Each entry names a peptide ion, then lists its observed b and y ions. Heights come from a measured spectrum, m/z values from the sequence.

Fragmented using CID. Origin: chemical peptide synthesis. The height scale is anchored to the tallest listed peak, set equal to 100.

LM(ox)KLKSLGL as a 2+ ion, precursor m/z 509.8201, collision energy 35
-----
189.123  12 = y2
259.171  1 = y5 2+
261.127  25 = b2
302.207  3 = y3
359.220  2 = b6 2+
379.760  11 = y7 2+
389.222  18 = b3
389.239  18 = y4
415.762  27 = b7 2+
444.273  85 = b8 2+
453.278  68 = y8 2+
502.306  14 = b4
517.334  18 = y5
630.401  58 = b5
630.419  58 = y6
717.433  6 = b6
758.513  100 = y7
830.517  13 = b7
887.538  27 = b8
905.549  3 = y8
-----

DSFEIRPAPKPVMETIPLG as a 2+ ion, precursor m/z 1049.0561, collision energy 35
-----
350.135  1 = b3
399.260  2 = y4
479.177  9 = b4
500.308  1 = y5
507.256  1 = b9 2+
571.304  1 = b10 2+
591.334  1 = y11 2+
592.261  7 = b5
619.830  1 = b11 2+
626.852  1 = y12 2+
629.350  1 = y6
669.364  2 = b12 2+
675.378  1 = y13 2+
748.362  84 = b6
753.429  1 = y14 2+
760.391  2 = y7
799.406  13 = b14 2+
809.971  8 = y15 2+
845.415  3 = b7
849.930  16 = b15 2+
859.459  4 = y8
874.492  5 = y16 2+
906.472  100 = b16 2+
916.452  77 = b8
954.998  15 = b17 2+
956.512  8 = y9
991.543  22 = y18 2+
1011.540  26 = b18 2+
1013.505  9 = b9
1084.607  1 = y10
1141.600  46 = b10
1181.660  4 = y11
1238.653  2 = b11
1252.697  1 = y12
1337.721  17 = b12
1349.750  12 = y13
1468.762  6 = b13
1505.851  4 = y14
1597.804  7 = b14
1618.935  1 = y15
1698.852  4 = b15
1747.978  1 = y16
1811.936  48 = b16
-----

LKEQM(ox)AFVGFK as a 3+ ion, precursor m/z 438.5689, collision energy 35
-----
147.113  4 = y1
176.105  1 = y3 2+
186.118  1 = b3 2+
225.639  6 = y4 2+
242.186  14 = b2
250.147  1 = b4 2+
294.181  6 = y2
299.173  13 = y5 2+
323.665  24 = b5 2+
334.692  3 = y6 2+
351.203  75 = y3
359.184  22 = b6 2+
371.229  3 = b3
408.210  14 = y7 2+
432.718  39 = b7 2+
450.271  100 = y4
472.239  2 = y8 2+
482.252  9 = b8 2+
499.287  4 = b4
510.763  2 = b9 2+
536.760  24 = y9 2+
597.340  64 = y5
600.808  74 = y10 2+
646.323  4 = b5
668.377  37 = y6
717.360  13 = b6
815.412  2 = y7
864.428  8 = b7
943.471  1 = y8
963.497  1 = b8
1020.518  1 = b9
1072.513  1 = y9
-----

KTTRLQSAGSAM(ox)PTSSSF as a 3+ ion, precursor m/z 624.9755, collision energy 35
-----
230.150  1 = b2
244.153  1 = b4 2+
253.118  8 = y2
331.198  1 = b3
340.150  3 = y3
364.724  1 = b6 2+
408.240  1 = b7 2+
427.182  4 = y4
443.759  2 = b8 2+
472.270  2 = b9 2+
487.299  1 = b4
515.786  2 = b10 2+
551.304  11 = b11 2+
600.383  1 = b5
625.283  1 = y6
673.348  1 = b13 2+
723.872  19 = b14 2+
728.441  1 = b6
767.388  34 = b15 2+
772.318  2 = y7
810.904  50 = b16 2+
815.473  1 = b7
822.388  1 = y16 2+
843.355  6 = y8
854.420  100 = b17 2+
872.912  1 = y17 2+
886.510  1 = b8
930.387  1 = y9
943.532  1 = b9
987.409  1 = y10
1030.564  1 = b10
1058.446  1 = y11
1101.601  1 = b11
1145.478  1 = y12
1386.621  1 = y14
-----

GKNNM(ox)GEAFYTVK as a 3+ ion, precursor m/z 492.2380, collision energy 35
-----
147.113  2 = y1
174.118  1 = y3 2+
186.124  9 = b2
246.181  4 = y2
255.650  3 = y4 2+
281.126  6 = b5 2+
300.167  2 = b3
309.637  2 = b6 2+
329.184  14 = y5 2+
347.229  10 = y3
364.703  35 = y6 2+
374.158  37 = b7 2+
409.677  34 = b8 2+
414.210  3 = b4
457.735  8 = y8 2+
483.211  33 = b9 2+
510.292  48 = y4
531.252  5 = y9 2+
561.245  9 = b5
615.266  10 = b11 2+
618.266  3 = b6
645.295  7 = y11 2+
657.361  69 = y5
664.801  7 = b12 2+
709.343  1 = y12 2+
728.398  100 = y6
747.309  20 = b7
818.346  8 = b8
857.440  5 = y7
914.462  8 = y8
965.415  1 = b9
1061.497  1 = y9
-----

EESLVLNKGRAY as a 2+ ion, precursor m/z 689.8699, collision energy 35
-----
253.118  1 = y2
259.092  4 = b2
346.124  5 = b3
354.693  2 = y6 2+
409.219  5 = y3
411.235  9 = y7 2+
457.253  1 = b8 2+
459.209  5 = b4
460.769  10 = y8 2+
466.241  43 = y4
517.311  9 = y9 2+
558.277  8 = b5
560.827  58 = y10 2+
563.814  33 = b10 2+
594.336  31 = y5
599.333  88 = b11 2+
625.349  18 = y11 2+
708.379  58 = y6
785.404  1 = b7
821.463  100 = y7
913.499  1 = b8
920.531  41 = y8
970.520  2 = b9
1033.615  6 = y9
1120.647  8 = y10
1126.621  1 = b10
1197.659  23 = b11
-----

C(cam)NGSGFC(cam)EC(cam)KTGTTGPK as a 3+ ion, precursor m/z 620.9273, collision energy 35
-----
244.166  1 = y2
252.145  1 = y5 2+
275.081  6 = b2
301.187  2 = y3
331.179  1 = y7 2+
332.102  4 = b3
395.227  2 = y8 2+
402.235  4 = y4
419.134  2 = b4
475.242  16 = y9 2+
476.156  1 = b5
503.282  2 = y5
539.763  5 = y10 2+
560.304  7 = y6
600.715  4 = b10 2+
619.779  1 = y11 2+
651.239  1 = b11 2+
661.352  8 = y7
693.313  14 = y12 2+
721.824  34 = y13 2+
730.274  1 = b13 2+
765.340  35 = y14 2+
780.797  1 = b14 2+
783.255  3 = b7
789.446  2 = y8
793.851  100 = y15 2+
809.308  1 = b15 2+
850.872  13 = y16 2+
857.835  3 = b16 2+
912.297  2 = b8
949.477  2 = y9
1072.328  1 = b9
1078.520  1 = y10
1200.423  1 = b10
1358.492  1 = b12
1385.619  1 = y12
-----

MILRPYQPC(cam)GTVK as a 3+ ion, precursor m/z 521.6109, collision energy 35
-----
147.113  1 = y1
174.118  1 = y3 2+
245.132  9 = b2
246.181  1 = y2
257.662  1 = b4 2+
282.644  1 = y5 2+
306.189  1 = b5 2+
331.171  6 = y6 2+
347.229  1 = y3
358.216  1 = b3
387.720  1 = b6 2+
395.200  1 = y7 2+
404.250  1 = y4
451.749  21 = b7 2+
500.276  1 = b8 2+
514.317  1 = b4
564.281  1 = y5
580.291  1 = b9 2+
603.308  6 = y10 2+
611.370  1 = b5
659.850  100 = y11 2+
661.334  38 = y6
716.392  22 = y12 2+
774.433  1 = b6
789.392  1 = y7
902.492  3 = b7
952.456  1 = y8
1049.508  1 = y9
-----

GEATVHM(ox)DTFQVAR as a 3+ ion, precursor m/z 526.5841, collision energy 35
-----
173.116  1 = y3 2+
175.119  1 = y1
187.071  9 = b2
237.145  1 = y4 2+
246.156  3 = y2
258.108  3 = b3
298.145  1 = b6 2+
310.679  4 = y5 2+
345.224  10 = y3
359.156  2 = b4
361.203  1 = y6 2+
371.663  1 = b7 2+
418.717  1 = y7 2+
429.177  1 = b8 2+
473.283  19 = y4
479.700  11 = b9 2+
492.234  2 = y8 2+
553.235  9 = b10 2+
560.764  8 = y9 2+
595.283  1 = b6
610.298  12 = y10 2+
617.264  5 = b11 2+
620.352  10 = y5
660.822  26 = y11 2+
666.798  4 = b12 2+
696.340  100 = y12 2+
702.317  1 = b13 2+
721.399  2 = y6
742.319  1 = b7
760.862  1 = y13 2+
836.426  1 = y7
857.346  1 = b8
958.393  2 = b9
983.461  1 = y8
1105.462  1 = b10
1120.520  1 = y9
1219.589  1 = y10
1233.521  1 = b11
-----

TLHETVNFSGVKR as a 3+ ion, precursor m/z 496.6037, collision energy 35
-----
175.119  4 = y1
215.139  8 = b2
230.156  1 = y4 2+
241.124  1 = b4 2+
273.672  10 = y5 2+
291.648  1 = b5 2+
303.214  4 = y2
341.182  3 = b6 2+
347.206  10 = y6 2+
352.198  21 = b3
398.203  3 = b7 2+
402.282  4 = y3
404.227  16 = y7 2+
453.761  9 = y8 2+
459.304  31 = y4
471.738  7 = b8 2+
481.241  8 = b4
504.285  15 = y9 2+
515.254  1 = b9 2+
543.764  2 = b10 2+
546.336  35 = y5
568.807  49 = y10 2+
582.288  6 = b5
593.299  1 = b11 2+
637.336  100 = y11 2+
657.346  1 = b12 2+
681.357  6 = b6
693.404  13 = y6
795.400  11 = b7
807.447  6 = y7
906.516  1 = y8
942.468  3 = b8
1007.563  3 = y9
1029.500  1 = b9
1086.521  1 = b10
1136.606  1 = y10
1185.590  1 = b11
-----

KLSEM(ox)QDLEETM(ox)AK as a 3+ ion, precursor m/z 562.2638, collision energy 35
-----
183.096  1 = y3 2+
218.150  5 = y2
242.186  5 = b2
298.141  3 = y5 2+
303.152  2 = b5 2+
329.218  3 = b3
362.663  8 = y6 2+
365.185  8 = y3
367.181  5 = b6 2+
419.205  13 = y7 2+
424.695  35 = b7 2+
458.261  12 = b4
466.233  35 = y4
476.718  7 = y8 2+
481.237  51 = b8 2+
540.747  21 = y9 2+
545.758  84 = b9 2+
595.276  84 = y5
605.296  10 = b5
610.279  35 = b10 2+
614.265  6 = y10 2+
660.803  10 = b11 2+
678.786  3 = y11 2+
722.303  10 = y12 2+
724.318  100 = y6
733.355  8 = b6
734.321  12 = b12 2+
769.839  13 = b13 2+
778.845  1 = y13 2+
837.402  13 = y7
848.382  32 = b7
952.429  4 = y8
961.466  15 = b8
1080.488  1 = y9
1090.509  4 = b9
1227.523  1 = y10
-----

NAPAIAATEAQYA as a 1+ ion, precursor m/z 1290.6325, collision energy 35
-----
381.177  1 = y3
452.214  1 = y4
467.261  1 = b5
538.298  1 = b6
581.257  1 = y5
609.336  4 = b7
682.304  2 = y6
710.383  4 = b8
753.341  3 = y7
824.378  3 = y8
839.426  13 = b9
910.463  22 = b10
937.463  2 = y9
1008.500  1 = y10
1038.521  37 = b11
1105.552  24 = y11
1176.589  3 = y12
1201.585  100 = b12
-----

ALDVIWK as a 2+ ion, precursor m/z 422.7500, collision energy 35
-----
147.113  1 = y1
185.128  23 = b2
300.155  6 = b3
330.689  1 = y5 2+
333.192  7 = y2
387.231  2 = y6 2+
399.224  7 = b4
446.276  9 = y3
512.308  5 = b5
545.345  7 = y4
660.372  100 = y5
698.387  3 = b6
773.456  2 = y6
-----